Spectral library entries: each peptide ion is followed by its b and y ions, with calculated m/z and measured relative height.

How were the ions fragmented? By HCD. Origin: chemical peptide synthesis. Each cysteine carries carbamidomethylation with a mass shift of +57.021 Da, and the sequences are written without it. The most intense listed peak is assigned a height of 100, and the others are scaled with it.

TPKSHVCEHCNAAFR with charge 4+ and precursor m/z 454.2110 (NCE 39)
| 175.119 | 100 | = y1+
| 738.335 | 91 | = y6+
| 393.224 | 86 | = y3+
| 578.305 | 86 | = y5+
| 464.262 | 84 | = y4+
| 322.187 | 62 | = y2+
| 438.201 | 38 | = y7++
| 875.394 | 38 | = y7+
| 1164.467 | 31 | = y9+
| 582.737 | 28 | = y9++
| 632.271 | 27 | = y10++
| 1004.437 | 19 | = y8+
| 744.317 | 17 | = y12++
| 1263.536 | 17 | = y10+
| 199.108 | 14 | = b2+
| 700.801 | 14 | = y11++
| 551.294 | 13 | = b5+
| 467.536 | 12 | = y11+++
| 538.751 | 10 | = b9++
| 539.245 | 8 | = y13+++
| 405.700 | 7 | = b7++
| 498.219 | 7 | = b13+++
| 369.671 | 3 | = y6++
| 496.547 | 3 | = y12+++
| 650.362 | 3 | = b6+
| 939.435 | 3 | = b8+
| 276.150 | 2 | = b5++
| 414.235 | 2 | = b4+
| 810.393 | 2 | = b7+

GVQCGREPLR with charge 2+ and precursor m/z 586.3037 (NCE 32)
| 175.119 | 100 | = y1+
| 385.256 | 84 | = y3+
| 787.352 | 57 | = b7+
| 997.488 | 57 | = b9+
| 157.097 | 18 | = b2+
| 514.298 | 18 | = y4+
| 285.156 | 17 | = b3+
| 508.259 | 10 | = y8++
| 658.309 | 10 | = b6+
| 1015.510 | 10 | = y8+
| 557.793 | 7 | = y9++
| 364.214 | 5 | = y6++
| 444.229 | 5 | = y7++
| 445.186 | 4 | = b4+

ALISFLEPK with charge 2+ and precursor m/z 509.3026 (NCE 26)
| 720.393 | 100 | = y6+
| 833.477 | 89 | = y7+
| 185.128 | 53 | = b2+
| 244.166 | 28 | = y2+
| 633.361 | 23 | = y5+
| 417.242 | 17 | = y7++
| 486.292 | 10 | = y4+
| 298.213 | 9 | = b3+
| 373.208 | 6 | = y3+
| 385.245 | 3 | = b4+
| 147.113 | 2 | = y1+
| 532.313 | 2 | = b5+
| 946.561 | 2 | = y8+
| 317.184 | 1 | = y5++
| 473.784 | 1 | = y8++

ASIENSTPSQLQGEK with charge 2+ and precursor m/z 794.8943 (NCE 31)
| 886.463 | 100 | = y8+
| 987.511 | 25 | = y9+
| 1188.585 | 25 | = y11+
| 1074.543 | 21 | = y10+
| 333.177 | 15 | = y3+
| 461.235 | 13 | = y4+
| 1317.628 | 11 | = y12+
| 574.320 | 8 | = y5+
| 401.203 | 7 | = b4+
| 789.410 | 7 | = y7+
| 147.113 | 5 | = y1+
| 272.160 | 5 | = b3+
| 159.076 | 4 | = b2+
| 702.378 | 4 | = y6+
| 515.246 | 3 | = b5+
| 602.278 | 3 | = b6+
| 443.735 | 2 | = y8++

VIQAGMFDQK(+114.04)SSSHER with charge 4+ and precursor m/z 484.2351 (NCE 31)
| 667.808 | 100 | = y10++
| 702.317 | 89 | = y6+
| 528.253 | 72 | = y4+
| 594.274 | 63 | = y9++
| 615.284 | 42 | = y5+
| 761.839 | 42 | = y12++
| 797.357 | 35 | = y13++
| 472.731 | 28 | = y7++
| 213.160 | 27 | = b2+
| 536.760 | 23 | = y8++
| 733.328 | 23 | = y11++
| 944.454 | 19 | = y7+
| 175.119 | 16 | = y1+
| 441.220 | 16 | = y3+
| 304.162 | 15 | = y2+
| 351.662 | 13 | = y6++
| 341.218 | 11 | = b3+
| 445.541 | 11 | = y10+++
| 489.221 | 7 | = y11+++
| 508.228 | 7 | = y12+++
| 469.277 | 6 | = b5+
| 1072.513 | 5 | = y8+
| 1187.540 | 5 | = y9+
| 221.114 | 3 | = y3++
| 264.630 | 3 | = y4++
| 600.317 | 3 | = b6+